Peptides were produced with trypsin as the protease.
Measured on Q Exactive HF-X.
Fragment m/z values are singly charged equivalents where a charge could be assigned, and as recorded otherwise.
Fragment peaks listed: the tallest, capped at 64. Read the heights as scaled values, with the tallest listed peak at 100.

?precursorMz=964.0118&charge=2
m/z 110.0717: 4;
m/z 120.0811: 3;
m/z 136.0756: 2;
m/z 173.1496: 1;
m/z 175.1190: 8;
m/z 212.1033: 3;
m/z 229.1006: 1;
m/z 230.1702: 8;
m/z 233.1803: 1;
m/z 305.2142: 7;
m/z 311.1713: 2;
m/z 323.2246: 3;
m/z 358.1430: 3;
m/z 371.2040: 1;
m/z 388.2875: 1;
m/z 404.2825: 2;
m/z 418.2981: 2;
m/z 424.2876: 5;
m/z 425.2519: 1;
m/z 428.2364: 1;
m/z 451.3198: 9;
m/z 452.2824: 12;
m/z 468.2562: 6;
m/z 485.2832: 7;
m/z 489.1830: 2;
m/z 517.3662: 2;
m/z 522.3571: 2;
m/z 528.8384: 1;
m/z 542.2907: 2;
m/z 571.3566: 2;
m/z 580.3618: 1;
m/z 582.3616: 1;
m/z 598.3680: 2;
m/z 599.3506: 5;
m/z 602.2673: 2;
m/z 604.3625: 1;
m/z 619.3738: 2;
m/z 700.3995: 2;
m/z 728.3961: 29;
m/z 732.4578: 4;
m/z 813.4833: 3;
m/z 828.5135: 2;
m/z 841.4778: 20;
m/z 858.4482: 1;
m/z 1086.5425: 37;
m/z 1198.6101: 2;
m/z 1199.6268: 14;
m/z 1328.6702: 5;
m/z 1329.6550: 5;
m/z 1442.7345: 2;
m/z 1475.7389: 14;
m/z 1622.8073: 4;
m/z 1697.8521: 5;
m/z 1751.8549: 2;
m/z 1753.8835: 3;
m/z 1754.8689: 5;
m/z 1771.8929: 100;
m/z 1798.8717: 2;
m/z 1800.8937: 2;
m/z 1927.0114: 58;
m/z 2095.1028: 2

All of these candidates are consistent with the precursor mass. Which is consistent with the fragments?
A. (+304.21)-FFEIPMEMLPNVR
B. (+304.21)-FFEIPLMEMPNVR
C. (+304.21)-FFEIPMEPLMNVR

A, sequence (+304.21)-FFEIPMEMLPNVR.

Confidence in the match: 0.99
Fragment ions: immonium F 120.0811, y1 175.1190, PN internal 212.1033, PM internal 229.1006, whole tag 305.2142, PNV internal 311.1713, PME internal 358.1430, y3-17 371.2040, a1 424.2876, b1 452.2824, y4-17 468.2562, y4 485.2832, PMEM internal 489.1830, a2 571.3566, y5 598.3680, b2 599.3506, PMEML internal 602.2673, a3 700.3995, b3 728.3961, a4 813.4833, b4 841.4778, y7 858.4482, y9 1086.5425, b7 1198.6101, y10 1199.6268, y11 1328.6702, b8 1329.6550, b9 1442.7345, y12 1475.7389, prec 1927.0114